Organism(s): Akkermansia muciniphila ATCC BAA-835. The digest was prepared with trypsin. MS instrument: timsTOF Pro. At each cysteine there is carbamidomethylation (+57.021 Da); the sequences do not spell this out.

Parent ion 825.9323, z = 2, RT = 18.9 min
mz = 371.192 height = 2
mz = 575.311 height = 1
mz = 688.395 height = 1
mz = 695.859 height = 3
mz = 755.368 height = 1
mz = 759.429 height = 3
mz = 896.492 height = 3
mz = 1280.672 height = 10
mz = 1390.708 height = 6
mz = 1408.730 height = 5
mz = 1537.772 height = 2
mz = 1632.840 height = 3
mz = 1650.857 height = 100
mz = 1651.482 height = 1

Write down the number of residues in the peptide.
Length: 14 residues.

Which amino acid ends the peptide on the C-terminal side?
The residue is arginine (R).

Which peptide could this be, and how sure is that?
LEQPTWHALAESLR (confident, 99%)

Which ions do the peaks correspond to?
parent+ 1650.86, y11+ 1280.67, y12-H2O+ 1390.71, y12+ 1408.73, y7+ 759.43, y12-H2O++ 695.86, y8+ 896.49, y13+ 1537.77, b3+ 371.19, y5+ 575.31, y6+ 688.40, b6+ 755.37